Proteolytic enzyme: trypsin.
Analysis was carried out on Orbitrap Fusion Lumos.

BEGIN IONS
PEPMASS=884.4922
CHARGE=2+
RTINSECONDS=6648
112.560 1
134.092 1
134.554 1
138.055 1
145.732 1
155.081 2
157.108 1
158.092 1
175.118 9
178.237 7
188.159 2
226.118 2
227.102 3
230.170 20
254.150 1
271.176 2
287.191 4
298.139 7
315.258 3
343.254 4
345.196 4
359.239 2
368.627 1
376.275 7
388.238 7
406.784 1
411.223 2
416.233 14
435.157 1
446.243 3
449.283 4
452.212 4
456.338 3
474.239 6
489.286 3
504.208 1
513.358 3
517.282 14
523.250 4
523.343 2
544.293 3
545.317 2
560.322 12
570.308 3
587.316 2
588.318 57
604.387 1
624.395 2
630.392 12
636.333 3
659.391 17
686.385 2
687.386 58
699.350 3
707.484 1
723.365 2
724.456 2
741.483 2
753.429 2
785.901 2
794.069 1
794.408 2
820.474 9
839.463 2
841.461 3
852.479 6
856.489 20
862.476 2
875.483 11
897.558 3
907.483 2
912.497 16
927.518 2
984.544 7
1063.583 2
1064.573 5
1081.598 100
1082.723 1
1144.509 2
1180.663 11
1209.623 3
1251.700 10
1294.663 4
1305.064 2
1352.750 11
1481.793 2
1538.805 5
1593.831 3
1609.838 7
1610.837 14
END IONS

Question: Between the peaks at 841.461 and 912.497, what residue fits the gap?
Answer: The two peaks differ by 71.036; this matches alanine (A), residue mass 71.037.

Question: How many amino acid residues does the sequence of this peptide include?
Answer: It contains 16 residues.

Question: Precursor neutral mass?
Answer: The m/z less the proton mass (1.00728), all multiplied by 2, is 1766.970 Da.

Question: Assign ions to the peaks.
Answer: y1 +R = 175.118 | y3 +AL = 359.239 | y6 +ALS = 630.392 | y8 +PE = 856.489 | y9 +A = 927.518 | y10 +G = 984.544 | y11 +P = 1081.598 | y12 +V = 1180.663 | y13 +A = 1251.700 | y14 +T = 1352.750 | y15 +E = 1481.793 | b1 +(tmt)-G = 287.191 | b2 +E = 416.233 | b3 +T = 517.282 | b4 +A = 588.318 | b5 +V = 687.386 | b7 +PG = 841.461 | b8 +A = 912.497 | b11 +PEA = 1209.623 | y1-H2O = 157.108 | y1-NH3 = 158.092 | y2-NH3 = 271.176 | y8-NH3 = 839.463 | y11-H2O = 1063.583 | y11-NH3 = 1064.573 | b4-H2O = 570.308 | a2 = 388.238 | a3 = 489.286 | a4 = 560.322 | a5 = 659.391 | p-H2O++ = 875.483 | int. PG = 155.081 | int. PGA = 226.118 | int. PE = 227.102 | int. VPG = 254.150 | int. APE = 298.139 | int. PEAL = 411.223 | int. PGAPE = 452.212 | int. PGAPEA = 523.250 | intact tag = 230.170

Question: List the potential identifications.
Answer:
  (tmt)-GETAVPGAPEALSALR	almost certain, 99%

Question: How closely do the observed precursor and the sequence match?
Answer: Error in ppm: -1.8 (calculated m/z 884.4938).

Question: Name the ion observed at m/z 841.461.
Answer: The peak at m/z 841.461 is the ion b7, which here means the first 7 residues (GETAVPG), charge 1+.

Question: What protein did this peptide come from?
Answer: Glycerol-3-phosphate phosphatase (PGP, A0ABI7WIH8), residues 43 to 58.

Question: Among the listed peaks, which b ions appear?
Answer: b1, b2, b3, b4, b5, b7, b8 and b11.